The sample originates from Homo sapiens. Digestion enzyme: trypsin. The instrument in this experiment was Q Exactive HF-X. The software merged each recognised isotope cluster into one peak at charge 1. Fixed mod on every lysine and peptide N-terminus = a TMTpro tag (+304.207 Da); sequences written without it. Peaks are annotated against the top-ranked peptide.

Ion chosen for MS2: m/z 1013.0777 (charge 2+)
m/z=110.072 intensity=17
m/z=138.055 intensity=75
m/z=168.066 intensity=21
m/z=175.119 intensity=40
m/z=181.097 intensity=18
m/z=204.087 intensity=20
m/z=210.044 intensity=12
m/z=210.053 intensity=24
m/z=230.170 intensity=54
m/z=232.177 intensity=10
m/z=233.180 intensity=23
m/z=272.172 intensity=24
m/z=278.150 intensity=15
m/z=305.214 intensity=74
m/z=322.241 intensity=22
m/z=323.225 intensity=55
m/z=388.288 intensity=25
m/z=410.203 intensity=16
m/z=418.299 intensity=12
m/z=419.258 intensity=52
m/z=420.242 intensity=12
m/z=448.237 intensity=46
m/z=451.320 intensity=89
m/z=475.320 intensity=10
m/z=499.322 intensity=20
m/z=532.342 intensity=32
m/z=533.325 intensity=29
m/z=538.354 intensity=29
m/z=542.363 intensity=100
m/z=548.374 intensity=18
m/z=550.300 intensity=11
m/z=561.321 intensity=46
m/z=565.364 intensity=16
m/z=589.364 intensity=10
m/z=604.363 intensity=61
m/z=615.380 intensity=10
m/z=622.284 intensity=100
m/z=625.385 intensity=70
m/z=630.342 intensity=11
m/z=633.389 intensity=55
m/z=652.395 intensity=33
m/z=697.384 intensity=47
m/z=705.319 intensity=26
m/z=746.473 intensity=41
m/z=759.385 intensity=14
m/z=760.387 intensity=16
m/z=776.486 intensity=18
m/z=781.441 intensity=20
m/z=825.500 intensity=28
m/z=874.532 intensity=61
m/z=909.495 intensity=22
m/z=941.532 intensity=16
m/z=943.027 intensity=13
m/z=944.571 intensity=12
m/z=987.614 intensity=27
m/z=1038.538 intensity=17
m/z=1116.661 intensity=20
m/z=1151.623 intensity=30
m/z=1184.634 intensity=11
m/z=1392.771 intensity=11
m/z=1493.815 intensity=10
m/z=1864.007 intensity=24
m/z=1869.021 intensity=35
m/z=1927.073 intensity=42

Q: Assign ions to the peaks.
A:
y1: 451.320
y2: 565.364
y3: 652.395
y4: 781.441
y5: 909.495
y6: 1038.538
y7: 1151.623
y9: 1392.771
y10: 1493.815
b1: 419.258
b2: 532.342
b3: 633.389
b4: 746.473
b5: 874.532
b6: 987.614
b7: 1116.661
b3-H2O: 615.380
intact tag: 305.214

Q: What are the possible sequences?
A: NLTLQLEQESNK
Assignment confidence: firm
Could also be: nothing close

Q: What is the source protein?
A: Rho-associated protein kinase 1 (ROCK1, Q13464), residues 771 to 782.